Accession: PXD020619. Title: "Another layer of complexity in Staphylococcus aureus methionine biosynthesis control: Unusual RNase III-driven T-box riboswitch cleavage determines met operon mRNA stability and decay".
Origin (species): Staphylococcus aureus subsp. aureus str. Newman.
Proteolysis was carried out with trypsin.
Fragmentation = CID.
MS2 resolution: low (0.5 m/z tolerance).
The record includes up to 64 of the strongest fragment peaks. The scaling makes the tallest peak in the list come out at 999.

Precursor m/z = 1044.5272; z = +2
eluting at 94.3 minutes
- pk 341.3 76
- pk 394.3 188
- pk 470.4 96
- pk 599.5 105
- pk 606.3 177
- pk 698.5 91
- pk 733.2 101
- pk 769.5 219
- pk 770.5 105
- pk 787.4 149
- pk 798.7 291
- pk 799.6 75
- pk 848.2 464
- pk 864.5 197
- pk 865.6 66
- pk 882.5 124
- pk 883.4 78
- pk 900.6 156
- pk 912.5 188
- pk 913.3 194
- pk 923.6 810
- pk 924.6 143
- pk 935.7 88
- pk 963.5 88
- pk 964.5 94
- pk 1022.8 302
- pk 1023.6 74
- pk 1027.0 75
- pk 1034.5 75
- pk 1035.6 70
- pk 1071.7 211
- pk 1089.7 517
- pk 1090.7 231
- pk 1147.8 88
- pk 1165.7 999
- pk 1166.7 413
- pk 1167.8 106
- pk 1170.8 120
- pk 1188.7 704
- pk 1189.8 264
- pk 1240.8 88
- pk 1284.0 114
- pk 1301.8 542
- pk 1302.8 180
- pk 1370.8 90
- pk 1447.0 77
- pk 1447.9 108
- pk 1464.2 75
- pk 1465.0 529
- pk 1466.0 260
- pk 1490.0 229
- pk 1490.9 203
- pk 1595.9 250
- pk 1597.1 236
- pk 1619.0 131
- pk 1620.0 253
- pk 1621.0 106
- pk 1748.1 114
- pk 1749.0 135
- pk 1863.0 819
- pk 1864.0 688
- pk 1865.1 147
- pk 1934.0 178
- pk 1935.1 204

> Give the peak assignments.
341.3 is y3, 470.4 is y4, 599.5 is y5, 923.6 is y8, 1089.7 is y9, 1188.7 is y10, 1301.8 is y11, 1465.0 is y12, 733.2 is y12²⁺, 1595.9 is y13, 798.7 is y13²⁺, 848.2 is y14²⁺, 912.5 is y15²⁺, 394.3 is b3, 787.4 is b6, 900.6 is b7, 1165.7 is b9, 1490.0 is b12, 1619.0 is b13, 1748.1 is b14, 1863.0 is b15, 1934.0 is b16, 1071.7 is y9-H2O, 1170.8 is y10-H2O, 1447.0 is y12-H2O, 1447.9 is y12-NH3, 606.3 is b5-H2O, 769.5 is b6-H2O, 882.5 is b7-H2O, 1147.8 is b9-H2O, 770.5 is b6-H2O+i, 883.4 is b7-H2O+i, 924.6 is y8+i, 1090.7 is y9+i, 1166.7 is b9+i, 1189.8 is y10+i, 1302.8 is y11+i, 1466.0 is y12+i, 1490.9 is b12+i, 1597.1 is y13+i, 1749.0 is b14+i, 1864.0 is b15+i, 1935.1 is b16+i

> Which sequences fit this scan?
TYEVMYIVR(+10)PNIEEDAK(+8)
Chance of being right: 99%

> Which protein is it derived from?
Small ribosomal subunit protein bS6 (rpsF, A6QE47), residues 3 to 19.

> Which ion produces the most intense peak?
m/z 1165.7, ion b9, the first 9 residues (TYEVMYIVR), charge 1+.